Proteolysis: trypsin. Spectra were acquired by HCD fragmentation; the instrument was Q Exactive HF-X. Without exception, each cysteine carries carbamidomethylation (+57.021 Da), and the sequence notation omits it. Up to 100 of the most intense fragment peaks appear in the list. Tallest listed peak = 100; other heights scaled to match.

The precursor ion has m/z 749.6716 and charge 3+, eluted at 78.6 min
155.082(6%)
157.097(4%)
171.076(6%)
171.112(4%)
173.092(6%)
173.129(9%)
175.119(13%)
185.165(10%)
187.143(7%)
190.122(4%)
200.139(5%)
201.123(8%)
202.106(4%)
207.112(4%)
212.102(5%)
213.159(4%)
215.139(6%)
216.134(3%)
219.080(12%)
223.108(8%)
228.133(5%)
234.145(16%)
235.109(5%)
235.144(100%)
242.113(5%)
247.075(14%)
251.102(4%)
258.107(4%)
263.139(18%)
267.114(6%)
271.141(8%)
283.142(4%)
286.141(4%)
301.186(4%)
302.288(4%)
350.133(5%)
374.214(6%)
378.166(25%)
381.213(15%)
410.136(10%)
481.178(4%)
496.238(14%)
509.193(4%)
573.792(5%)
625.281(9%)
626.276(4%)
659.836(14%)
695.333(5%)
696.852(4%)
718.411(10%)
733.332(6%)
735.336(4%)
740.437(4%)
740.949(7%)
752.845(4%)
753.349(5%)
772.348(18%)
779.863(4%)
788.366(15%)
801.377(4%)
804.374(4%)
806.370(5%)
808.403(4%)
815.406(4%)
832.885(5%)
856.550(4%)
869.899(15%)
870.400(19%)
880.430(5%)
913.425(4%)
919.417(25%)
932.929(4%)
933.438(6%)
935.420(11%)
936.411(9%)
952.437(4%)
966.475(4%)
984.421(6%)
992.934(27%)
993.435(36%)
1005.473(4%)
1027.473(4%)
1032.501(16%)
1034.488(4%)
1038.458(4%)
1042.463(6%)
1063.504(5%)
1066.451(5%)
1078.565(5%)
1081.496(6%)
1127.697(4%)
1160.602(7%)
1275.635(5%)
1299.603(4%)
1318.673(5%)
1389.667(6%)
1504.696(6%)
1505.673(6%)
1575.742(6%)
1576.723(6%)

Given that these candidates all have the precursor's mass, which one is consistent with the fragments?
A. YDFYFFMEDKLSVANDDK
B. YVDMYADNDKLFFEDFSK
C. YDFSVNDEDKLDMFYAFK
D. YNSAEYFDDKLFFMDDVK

Candidate B: YVDMYADNDKLFFEDFSK. Compare the matched b and y ions: 2 for A, 21 for B, 2 for C and 1 for D.

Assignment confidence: confident
Peak labels:
YA-CO internal: 207.112
y2-H2O: 216.134
DM-CO internal: 219.080
y2: 234.145
YA internal: 235.109
a2: 235.144
DM internal: 247.075
b2: 263.139
YAD internal: 350.133
b3: 378.166
y3: 381.213
DMY internal: 410.136
DMYA internal: 481.178
y4: 496.238
y5: 625.281
y11 2+: 695.333
y12 2+: 752.845
y12 2+ M+1: 753.349
y6: 772.348
y13-NH3 2+: 779.863
y13 2+: 788.366
y14 2+: 869.899
y14 2+ M+1: 870.400
y7: 919.417
y15 2+: 935.420
y16-NH3 2+: 984.421
y16 2+: 992.934
y16 2+ M+1: 993.435
y8: 1032.501
y17 2+: 1042.463
y9: 1160.602
y10: 1275.635
y11: 1389.667
y12: 1504.696
y13: 1575.742